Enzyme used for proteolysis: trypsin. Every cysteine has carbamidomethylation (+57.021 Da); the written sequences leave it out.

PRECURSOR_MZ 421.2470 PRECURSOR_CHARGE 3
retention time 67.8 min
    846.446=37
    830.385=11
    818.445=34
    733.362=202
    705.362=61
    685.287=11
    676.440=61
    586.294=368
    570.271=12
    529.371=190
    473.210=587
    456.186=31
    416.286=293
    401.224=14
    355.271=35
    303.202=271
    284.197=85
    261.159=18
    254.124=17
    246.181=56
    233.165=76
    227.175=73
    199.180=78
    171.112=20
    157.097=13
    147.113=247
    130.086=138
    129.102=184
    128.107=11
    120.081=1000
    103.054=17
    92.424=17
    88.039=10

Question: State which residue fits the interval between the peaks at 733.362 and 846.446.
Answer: The interval measures 113.084 and matches leucine or isoleucine (L/I), residue mass 113.084.

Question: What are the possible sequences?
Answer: NRSDLFLIGVK 99%

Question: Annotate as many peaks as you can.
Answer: 88.039 imm. D, 120.081 imm. F, 129.102 y1-H2O+, 130.086 y1-NH3+, 147.113 y1+, 157.097 int(GV), 171.112 int(IG), 199.180 int(LI-CO), 227.175 int(LI), 233.165 int(LF-CO), 246.181 y2+, 254.124 b2-NH3+, 261.159 int(LF), 284.197 int(LIG), 303.202 y3+, 416.286 y4+, 456.186 b4-NH3+, 473.210 b4+, 529.371 y5+, 586.294 b5+, 676.440 y6+, 705.362 a6+, 733.362 b6+, 846.446 b7+

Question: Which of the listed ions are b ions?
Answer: b4, b5, b6 and b7.

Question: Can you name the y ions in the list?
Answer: y1, y2, y3, y4, y5 and y6.